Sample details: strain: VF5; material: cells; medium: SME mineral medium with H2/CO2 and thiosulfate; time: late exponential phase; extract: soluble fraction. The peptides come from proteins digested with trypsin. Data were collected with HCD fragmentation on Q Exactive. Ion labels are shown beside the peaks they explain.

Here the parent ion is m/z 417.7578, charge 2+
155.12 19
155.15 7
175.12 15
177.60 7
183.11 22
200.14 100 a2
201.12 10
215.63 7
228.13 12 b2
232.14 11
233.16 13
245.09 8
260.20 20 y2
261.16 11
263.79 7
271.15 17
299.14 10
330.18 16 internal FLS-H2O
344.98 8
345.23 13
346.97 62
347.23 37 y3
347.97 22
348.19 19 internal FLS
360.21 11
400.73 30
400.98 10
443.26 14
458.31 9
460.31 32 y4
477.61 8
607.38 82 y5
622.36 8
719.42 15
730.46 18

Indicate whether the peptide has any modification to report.
Nope.

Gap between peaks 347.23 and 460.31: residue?
The gap equals 113.08 and corresponds to leucine or isoleucine (L/I), which has a residue mass of 113.08.

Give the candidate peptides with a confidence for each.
{"NLFLSLK": "90%"}

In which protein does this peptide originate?
Uncharacterized protein (aq_1562, O67510), residues 33 to 39.